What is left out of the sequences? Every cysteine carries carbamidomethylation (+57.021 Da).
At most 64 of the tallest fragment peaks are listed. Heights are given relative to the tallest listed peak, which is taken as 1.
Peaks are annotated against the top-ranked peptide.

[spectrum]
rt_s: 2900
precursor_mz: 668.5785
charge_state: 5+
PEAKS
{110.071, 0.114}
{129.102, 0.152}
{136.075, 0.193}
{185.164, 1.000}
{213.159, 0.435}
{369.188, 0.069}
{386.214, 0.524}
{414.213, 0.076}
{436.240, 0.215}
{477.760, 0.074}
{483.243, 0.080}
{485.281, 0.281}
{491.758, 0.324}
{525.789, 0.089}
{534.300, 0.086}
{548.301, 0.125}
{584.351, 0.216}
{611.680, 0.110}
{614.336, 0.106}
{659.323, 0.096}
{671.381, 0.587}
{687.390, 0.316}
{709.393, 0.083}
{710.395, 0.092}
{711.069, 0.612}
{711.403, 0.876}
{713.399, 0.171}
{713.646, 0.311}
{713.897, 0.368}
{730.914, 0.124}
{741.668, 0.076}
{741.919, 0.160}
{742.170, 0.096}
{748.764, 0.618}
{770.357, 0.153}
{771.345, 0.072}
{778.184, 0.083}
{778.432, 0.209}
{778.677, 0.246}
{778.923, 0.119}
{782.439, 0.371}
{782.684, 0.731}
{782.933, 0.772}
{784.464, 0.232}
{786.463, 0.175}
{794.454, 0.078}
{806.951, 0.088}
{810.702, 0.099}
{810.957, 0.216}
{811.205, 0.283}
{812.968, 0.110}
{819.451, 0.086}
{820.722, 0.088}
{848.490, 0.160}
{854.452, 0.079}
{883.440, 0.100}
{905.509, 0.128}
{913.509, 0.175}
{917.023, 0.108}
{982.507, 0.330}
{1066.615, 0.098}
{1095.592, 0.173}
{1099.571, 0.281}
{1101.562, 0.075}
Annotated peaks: 110.071 immonium H; 136.075 immonium Y; 185.164 a2; 213.159 b2; 369.188 y3-17; 386.214 y3; 414.213 YLH internal; 483.243 b8-17(2+); 485.281 y4; 491.758 b8(2+); 548.301 b9(2+); 584.351 y5; 611.680 y17(3+); 614.336 y11(2+); 671.381 y6; 687.390 y20(3+); 711.069 y21(3+); 711.403 y13-18(2+); 748.764 y22(3+); 784.464 y7; 786.463 y23(3+); 812.968 y15(2+); 848.490 y16(2+); 854.452 b7; 913.509 y8; 917.023 y17(2+); 982.507 b8; 1095.592 b9; 1099.571 y10
Rank 1: VLYLHNNQLLAGGLHAGKVIKGEEISVVPNR
Posterior probability: 99%
Error: -1.8 ppm
Intensity explained: 57%
From protein: Interleukin-36 receptor antagonist protein (IL36RN, Q9UBH0)
Protein positions: 18-48

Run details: Sample from Homo sapiens. Proteolysis: trypsin. The experiment used HCD for fragmentation.